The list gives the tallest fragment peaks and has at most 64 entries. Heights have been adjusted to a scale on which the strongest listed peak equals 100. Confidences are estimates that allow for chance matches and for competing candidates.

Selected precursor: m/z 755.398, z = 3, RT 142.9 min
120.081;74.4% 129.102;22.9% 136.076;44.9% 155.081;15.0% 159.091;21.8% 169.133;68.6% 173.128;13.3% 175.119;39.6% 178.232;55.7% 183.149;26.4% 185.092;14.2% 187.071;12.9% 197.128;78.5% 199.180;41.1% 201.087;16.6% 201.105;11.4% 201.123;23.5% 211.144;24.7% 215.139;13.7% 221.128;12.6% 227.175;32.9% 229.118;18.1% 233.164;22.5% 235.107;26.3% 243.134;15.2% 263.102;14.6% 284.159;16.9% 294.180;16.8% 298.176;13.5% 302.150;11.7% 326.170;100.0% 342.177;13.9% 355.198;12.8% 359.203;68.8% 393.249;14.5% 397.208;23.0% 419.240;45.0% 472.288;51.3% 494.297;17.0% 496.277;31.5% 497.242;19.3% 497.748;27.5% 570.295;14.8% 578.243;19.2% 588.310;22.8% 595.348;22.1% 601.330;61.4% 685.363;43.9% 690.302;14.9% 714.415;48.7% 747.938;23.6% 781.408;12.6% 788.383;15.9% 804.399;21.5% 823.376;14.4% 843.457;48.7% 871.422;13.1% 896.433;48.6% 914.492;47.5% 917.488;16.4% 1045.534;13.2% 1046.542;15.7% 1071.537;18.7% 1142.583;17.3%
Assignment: IIPLGEVVGEDPMAELEIPSR
ID confidence: 99%
Modified residues: none
Bonds covered: 10 of 20
From protein: Cartilage intermediate layer protein 1 (CILP, O75339)
Location: 586-606
Species: Homo sapiens
Measured neutral mass: 2263.172 Da
Order not shown by the fragments: P3-D11, P19-S20
Peak assignments:
y1 175.119
a2 199.180
b2 227.175
IPS internal 298.176
y3-NH3 342.177
y3 359.203
PLGE internal 397.208
y4 472.288
PLGEV internal 496.277
PLGEVV internal 595.348
y5 601.330
y6 714.415
y7 843.457
y8 914.492
y9 1045.534
y9 isotope 1046.542
y10 1142.583

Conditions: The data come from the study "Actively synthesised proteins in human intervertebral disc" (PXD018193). This sample is of Homo sapiens origin. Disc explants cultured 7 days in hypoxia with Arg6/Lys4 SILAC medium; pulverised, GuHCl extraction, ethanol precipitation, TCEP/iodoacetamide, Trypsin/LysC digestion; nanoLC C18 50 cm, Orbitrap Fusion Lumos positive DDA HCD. Conditions of this sample: material: annulus fibrosus; treatment: ex vivo explant culture with heavy arginine and lysine in hypoxia (1% oxygen); time: 7 days; medium: arginine- and lysine-free alpha-MEM with 10% dialysed FBS, Arg6 and Lys4. The proteins were cleaved with trypsin. The spectra come from Orbitrap Fusion Lumos, and fragmentation was by HCD.